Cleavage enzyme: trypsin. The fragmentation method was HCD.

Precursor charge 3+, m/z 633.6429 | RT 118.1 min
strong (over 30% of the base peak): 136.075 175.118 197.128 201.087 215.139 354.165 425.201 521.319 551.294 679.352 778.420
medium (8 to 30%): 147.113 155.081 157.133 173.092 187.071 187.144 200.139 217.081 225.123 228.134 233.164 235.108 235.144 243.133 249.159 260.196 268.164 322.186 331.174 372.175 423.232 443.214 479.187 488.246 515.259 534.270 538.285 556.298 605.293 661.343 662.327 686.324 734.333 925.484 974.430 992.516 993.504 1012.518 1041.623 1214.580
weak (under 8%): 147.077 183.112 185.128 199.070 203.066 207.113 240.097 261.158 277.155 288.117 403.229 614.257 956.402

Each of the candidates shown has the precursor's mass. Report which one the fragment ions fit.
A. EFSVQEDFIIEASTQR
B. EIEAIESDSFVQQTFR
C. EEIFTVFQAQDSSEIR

B. Matched b and y ions stand at 1 for A, 14 for B and 2 for C.

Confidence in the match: secure, 99%
Ion assignments:
y5: 679.352
y6: 778.420
y4: 551.294
a2: 215.139
b4-H2O: 425.201
y1: 175.118
internal-EA: 201.087
b3-H2O: 354.165
internal-EA-CO: 173.092
b4: 443.214
y3: 423.232
y5-NH3: 662.327
b2: 243.133
internal-VQ-CO: 200.139
y2: 322.186
b2-H2O: 225.123
y7: 925.484
b5: 556.298
y5-H2O: 661.343
b5-H2O: 538.285
b3: 372.175
internal-VQ: 228.134
y10: 1214.580
internal-SF: 235.108
y8: 1012.518
y4-NH3: 534.270
internal-AI-CO: 157.133
y5-H2O²⁺: 331.174
internal-ES: 217.081
b9: 974.430
internal-AI: 185.128
internal-SF-CO: 207.113
internal-SD: 203.066
internal-ES-H2O: 199.070